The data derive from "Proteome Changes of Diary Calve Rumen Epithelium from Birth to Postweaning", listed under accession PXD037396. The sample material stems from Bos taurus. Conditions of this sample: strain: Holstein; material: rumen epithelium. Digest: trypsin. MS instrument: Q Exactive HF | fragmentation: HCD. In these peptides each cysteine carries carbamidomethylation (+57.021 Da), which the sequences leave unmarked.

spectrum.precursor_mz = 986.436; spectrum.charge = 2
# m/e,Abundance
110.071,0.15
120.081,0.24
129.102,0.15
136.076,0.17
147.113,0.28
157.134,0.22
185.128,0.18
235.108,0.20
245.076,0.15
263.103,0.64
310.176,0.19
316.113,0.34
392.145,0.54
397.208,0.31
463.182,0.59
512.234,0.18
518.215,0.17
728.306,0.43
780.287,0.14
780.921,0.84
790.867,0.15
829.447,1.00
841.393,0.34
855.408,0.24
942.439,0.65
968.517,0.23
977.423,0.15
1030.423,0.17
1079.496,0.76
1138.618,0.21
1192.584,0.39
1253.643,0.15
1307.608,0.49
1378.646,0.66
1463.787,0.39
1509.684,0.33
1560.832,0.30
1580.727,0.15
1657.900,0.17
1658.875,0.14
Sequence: FDEAMADLHTLSEDSYK
Certainty: confident, 99%
Share of listed intensity explained: 68%
Cleavages seen: 14 of 16
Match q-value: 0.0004
Protein: 14-3-3 protein sigma (SFN, Q0VC36)
Precursor neutral mass: 1970.857 Da
Peptide ends: one end was not made by the enzyme
Residues the ladder does not order: F1-D2, S12-E13
Ion assignments:
110.07: Imm-H
120.08: Imm-F
129.10: y1-H2O
136.08: Imm-Y
147.11: y1
235.11: a2
245.08: int(DE)
263.10: b2
310.18: y2
316.11: int(DEA)
392.15: b3
397.21: y3
463.18: b4
512.23: y4
728.31: y6
780.29: b7
790.87: y14²⁺
841.39: y7
942.44: y8
977.42: precursor-H2O²⁺
1030.42: b9
1079.50: y9
1192.58: y10
1307.61: y11
1378.65: y12
1509.68: y13
1580.73: y14